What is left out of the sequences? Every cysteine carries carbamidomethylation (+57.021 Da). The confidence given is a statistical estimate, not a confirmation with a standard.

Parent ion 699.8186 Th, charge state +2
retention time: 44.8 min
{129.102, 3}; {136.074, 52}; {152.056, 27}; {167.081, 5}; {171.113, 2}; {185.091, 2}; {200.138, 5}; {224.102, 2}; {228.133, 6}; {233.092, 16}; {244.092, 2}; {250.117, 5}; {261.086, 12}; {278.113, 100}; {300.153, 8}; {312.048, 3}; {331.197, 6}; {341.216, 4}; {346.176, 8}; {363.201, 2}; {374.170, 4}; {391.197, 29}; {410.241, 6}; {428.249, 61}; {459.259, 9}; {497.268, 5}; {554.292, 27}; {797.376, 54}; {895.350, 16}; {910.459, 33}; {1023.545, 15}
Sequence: YNLINEGS[Phospho]PPSK, 99%
Mods: phosphorylation on S8
Intensity explained: 86%
Cleavages seen: 5 of 11
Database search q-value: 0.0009
Organism: Homo sapiens
Precursor neutral mass: 1397.623 Da
Peak identities:
b2: 278.113
y4: 428.249
y8-H3PO4: 797.376
immonium Y: 136.074
y9-H3PO4: 910.459
b3: 391.197
y6-H3PO4: 554.292
y8: 895.350
y10-H3PO4: 1023.545
b2-NH3: 261.086
y4-H2O: 410.241
y3: 331.197
int(NL): 228.133
y5-H3PO4: 497.268
int(NL-CO): 200.138
int(PS-H2O): 167.081
a2: 250.117
int(NLI): 341.216
b3-NH3: 374.170
y1-H2O: 129.102
a3: 363.201
int(NE): 244.092
int(PS): 185.091

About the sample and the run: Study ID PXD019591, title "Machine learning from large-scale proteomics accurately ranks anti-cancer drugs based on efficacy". Sample origin: Homo sapiens. Experimental condition: material: cancer cell line. Cleavage enzyme: trypsin. Spectra from Q Exactive Plus.